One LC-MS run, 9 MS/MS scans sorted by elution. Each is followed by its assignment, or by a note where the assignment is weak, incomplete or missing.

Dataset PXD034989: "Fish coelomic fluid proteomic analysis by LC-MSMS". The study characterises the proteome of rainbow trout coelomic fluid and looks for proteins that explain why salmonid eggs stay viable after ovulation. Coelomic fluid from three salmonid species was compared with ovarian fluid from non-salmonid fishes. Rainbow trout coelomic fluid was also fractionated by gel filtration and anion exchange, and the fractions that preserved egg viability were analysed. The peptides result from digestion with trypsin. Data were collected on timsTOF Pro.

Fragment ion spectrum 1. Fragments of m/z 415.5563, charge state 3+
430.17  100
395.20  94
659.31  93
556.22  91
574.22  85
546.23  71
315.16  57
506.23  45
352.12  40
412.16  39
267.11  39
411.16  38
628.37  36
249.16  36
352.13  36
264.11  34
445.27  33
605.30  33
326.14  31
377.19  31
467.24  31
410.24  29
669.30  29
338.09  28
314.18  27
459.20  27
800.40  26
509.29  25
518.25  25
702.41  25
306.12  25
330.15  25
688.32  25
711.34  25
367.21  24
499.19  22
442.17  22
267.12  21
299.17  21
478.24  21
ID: IYEHGSIIQGK [0.60]
Identified fragments:
249.16 → a2
314.18 → y3-H2O
315.16 → y3-NH3
445.27 → y4
628.37 → y6-NH3
669.30 → b6-H2O
702.41 → y7
800.40 → b7

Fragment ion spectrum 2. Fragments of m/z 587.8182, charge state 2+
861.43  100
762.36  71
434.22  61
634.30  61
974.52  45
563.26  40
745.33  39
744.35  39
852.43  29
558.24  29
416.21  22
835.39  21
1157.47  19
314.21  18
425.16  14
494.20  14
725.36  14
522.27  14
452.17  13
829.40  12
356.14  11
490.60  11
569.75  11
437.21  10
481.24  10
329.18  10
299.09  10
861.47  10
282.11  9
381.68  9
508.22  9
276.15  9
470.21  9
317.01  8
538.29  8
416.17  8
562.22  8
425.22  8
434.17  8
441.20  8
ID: SLLVQAEGTEK [0.99]
Molecular formula: C50H87N13O19
Theoretical neutral mass: 1173.6241 Da
Explained intensity: 60%
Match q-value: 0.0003
Identified fragments:
276.15 → y2
314.21 → b3
381.68 → y7++
416.21 → y4-H2O
434.22 → y4
563.26 → y5
634.30 → y6
744.35 → y7-H2O
745.33 → y7-NH3
762.36 → y7
861.43 → y8
974.52 → y9

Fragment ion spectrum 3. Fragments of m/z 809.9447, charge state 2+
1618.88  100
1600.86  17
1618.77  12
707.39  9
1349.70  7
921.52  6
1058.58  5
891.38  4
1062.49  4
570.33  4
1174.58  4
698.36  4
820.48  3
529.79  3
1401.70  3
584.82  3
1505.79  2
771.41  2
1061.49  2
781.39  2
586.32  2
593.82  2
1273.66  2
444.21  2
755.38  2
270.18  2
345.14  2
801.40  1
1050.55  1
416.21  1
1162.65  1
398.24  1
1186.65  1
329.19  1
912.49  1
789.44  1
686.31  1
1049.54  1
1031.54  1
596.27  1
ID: LGVYQHTLHLQPGR [0.99]
Molecular formula: C73H115N23O19
Theoretical neutral mass: 1617.8740 Da
Explained intensity: 71%
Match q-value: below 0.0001
Identified fragments:
270.18 → b3
329.19 → y3
529.79 → y9++
570.33 → y5
584.82 → y10-H2O++
593.82 → y10++
698.36 → b6
707.39 → y6
781.39 → b7-H2O
820.48 → y7
912.49 → b8
921.52 → y8
1031.54 → b9-H2O
1049.54 → b9
1050.55 → b9 isotope
1058.58 → y9
1186.65 → y10
1273.66 → b11-NH3
1349.70 → y11
1505.79 → y13
1618.88 → parent

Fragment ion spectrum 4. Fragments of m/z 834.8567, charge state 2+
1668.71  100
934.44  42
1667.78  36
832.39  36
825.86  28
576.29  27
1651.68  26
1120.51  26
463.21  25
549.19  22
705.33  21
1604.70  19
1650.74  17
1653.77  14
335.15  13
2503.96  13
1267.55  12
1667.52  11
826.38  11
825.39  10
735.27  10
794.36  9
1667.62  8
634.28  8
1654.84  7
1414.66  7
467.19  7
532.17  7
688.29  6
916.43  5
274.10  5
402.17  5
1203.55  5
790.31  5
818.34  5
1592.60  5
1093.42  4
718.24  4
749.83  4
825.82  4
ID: GDTQM(ox)WTQEIQC(cam)R [0.99]
Molecular formula: C67H105N21O25S2
Theoretical neutral mass: 1667.7032 Da
Explained intensity: 58%
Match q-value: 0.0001
Identified fragments:
274.10 → b3
335.15 → y2
463.21 → y3
532.17 → b5-NH3
549.19 → b5
576.29 → y4
634.28 → y9++
705.33 → y5
718.24 → b6-NH3
735.27 → b6
825.86 → parent-H2O++
916.43 → y7-H2O
934.44 → y7
1093.42 → b9
1120.51 → y8
1203.55 → y9-CH4SO
1267.55 → y9
1668.71 → parent

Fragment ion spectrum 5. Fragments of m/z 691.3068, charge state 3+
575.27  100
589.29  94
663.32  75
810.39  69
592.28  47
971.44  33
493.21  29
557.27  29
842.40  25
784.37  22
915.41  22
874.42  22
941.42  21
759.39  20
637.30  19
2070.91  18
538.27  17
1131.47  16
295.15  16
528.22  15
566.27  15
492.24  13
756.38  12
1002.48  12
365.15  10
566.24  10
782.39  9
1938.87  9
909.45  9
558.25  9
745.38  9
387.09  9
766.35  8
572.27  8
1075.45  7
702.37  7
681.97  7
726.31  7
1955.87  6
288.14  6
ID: SGHGQVAFMC(cam)HDAVPSSER [0.90]
Molecular formula: C85H130N28O29S2
Theoretical neutral mass: 2070.9000 Da
Explained intensity: 32%
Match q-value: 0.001
Identified fragments:
288.14 → y5++
538.27 → a6
557.27 → y5-H2O
558.25 → y5-NH3
566.27 → b6
575.27 → y5
637.30 → b7
745.38 → y7
766.35 → b8-H2O
784.37 → b8
842.40 → y8-H2O
915.41 → b9
1075.45 → b10

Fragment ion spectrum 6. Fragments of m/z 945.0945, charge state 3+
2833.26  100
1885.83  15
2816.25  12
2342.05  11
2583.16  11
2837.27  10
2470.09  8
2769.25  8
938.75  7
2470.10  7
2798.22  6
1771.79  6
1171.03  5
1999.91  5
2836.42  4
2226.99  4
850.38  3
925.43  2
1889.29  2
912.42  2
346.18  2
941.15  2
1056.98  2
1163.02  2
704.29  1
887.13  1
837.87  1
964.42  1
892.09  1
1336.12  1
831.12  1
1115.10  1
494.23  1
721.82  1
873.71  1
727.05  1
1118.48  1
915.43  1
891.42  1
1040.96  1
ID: YSLENNNINVM(ox)M(ox)GPIFDHDHDGLR [0.90]
Molecular formula: C120H181N35O41S2
Theoretical neutral mass: 2832.2596 Da
Explained intensity: 61%
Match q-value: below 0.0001
Identified fragments:
346.18 → b3-H2O
704.29 → b6-NH3
964.42 → y8
1056.98 → y18++
1171.03 → y20++
1771.79 → y15
1885.83 → y16
2226.99 → y19
2470.09 → y21
2583.16 → y22
2833.26 → parent

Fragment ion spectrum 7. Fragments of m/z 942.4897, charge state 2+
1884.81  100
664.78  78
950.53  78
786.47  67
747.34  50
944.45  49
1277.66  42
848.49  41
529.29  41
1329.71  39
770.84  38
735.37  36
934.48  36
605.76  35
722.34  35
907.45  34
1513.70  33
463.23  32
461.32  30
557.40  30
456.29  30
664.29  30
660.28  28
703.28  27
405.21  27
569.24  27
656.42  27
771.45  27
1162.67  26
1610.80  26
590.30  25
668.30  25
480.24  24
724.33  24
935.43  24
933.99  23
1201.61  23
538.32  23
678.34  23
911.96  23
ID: FKETTDNVYNDIALLK [0.90]
Molecular formula: C85H134N20O28
Theoretical neutral mass: 1882.9676 Da
Explained intensity: 23%
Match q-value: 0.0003
Identified fragments:
405.21 → b3
557.40 → y5
664.29 → b11++
722.34 → b6
747.34 → b13-H2O++
786.47 → y7
933.99 → parent-NH3++
1162.67 → y10
1277.66 → y11

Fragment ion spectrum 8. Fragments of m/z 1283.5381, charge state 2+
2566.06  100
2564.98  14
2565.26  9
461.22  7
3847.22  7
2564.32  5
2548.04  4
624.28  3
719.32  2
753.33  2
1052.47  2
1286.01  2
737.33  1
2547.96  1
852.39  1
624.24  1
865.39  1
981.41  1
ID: C(cam)AAGYTLGADGMSC(cam)VAEVEYPC(cam)GK [0.90]
Molecular formula: C106H164N28O38S4
Theoretical neutral mass: 2565.0644 Da
Explained intensity: 74%
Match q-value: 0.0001
Identified fragments:
461.22 → y4
624.24 → b6
624.28 → y5
719.32 → b7-H2O
737.33 → b7
753.33 → y6
852.39 → y7
865.39 → b9
1052.47 → y9
2566.06 → parent

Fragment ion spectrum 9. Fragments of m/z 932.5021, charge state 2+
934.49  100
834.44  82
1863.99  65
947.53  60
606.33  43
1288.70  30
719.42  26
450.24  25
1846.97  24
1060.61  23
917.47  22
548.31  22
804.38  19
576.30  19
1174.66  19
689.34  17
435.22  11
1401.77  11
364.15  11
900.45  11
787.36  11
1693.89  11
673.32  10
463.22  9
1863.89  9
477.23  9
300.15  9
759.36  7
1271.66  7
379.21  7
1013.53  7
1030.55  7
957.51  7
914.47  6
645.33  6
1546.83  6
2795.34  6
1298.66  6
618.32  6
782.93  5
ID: VAEYLNNLIDLGVAGFR [0.99]
Molecular formula: C85H134N22O25
Theoretical neutral mass: 1862.9890 Da
Explained intensity: 75%
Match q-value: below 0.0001
Identified fragments:
300.15 → b3
379.21 → y3
435.22 → a4
450.24 → y4
463.22 → b4
477.23 → int(AEYL)
548.31 → a5
576.30 → b5
606.33 → y6
673.32 → b6-NH3
719.42 → y7
782.93 → y14++
787.36 → b7-NH3
804.38 → b7
834.44 → y8
900.45 → b8-NH3
917.47 → b8
947.53 → y9
1013.53 → b9-NH3
1030.55 → b9
1060.61 → y10
1174.66 → y11
1271.66 → y12-NH3
1288.70 → y12
1298.66 → b12-NH3
1401.77 → y13
1546.83 → y14-H2O
1693.89 → y15
1863.99 → parent